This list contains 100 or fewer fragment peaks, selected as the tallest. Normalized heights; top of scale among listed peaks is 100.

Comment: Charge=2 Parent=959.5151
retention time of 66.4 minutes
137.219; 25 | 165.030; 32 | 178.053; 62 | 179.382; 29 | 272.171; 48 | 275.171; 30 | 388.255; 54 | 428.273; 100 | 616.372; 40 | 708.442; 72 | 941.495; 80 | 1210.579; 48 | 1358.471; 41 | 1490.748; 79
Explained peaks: 272.171 is y2 +PR | 428.273 is y3 +R | 1210.579 is y10 | 708.442 is b6 | 1490.748 is b13
Sequences that fit:
- LRIPLDTEQTAHDRPR - 60%
Neutral mass: 1917.016 Da

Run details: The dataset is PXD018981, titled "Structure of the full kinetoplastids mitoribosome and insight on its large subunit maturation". The study's record names Leishmania tarentolae and Trypanosoma cruzi cruzi. Digested with trypsin. Instrument: Q Exactive; fragmentation: HCD.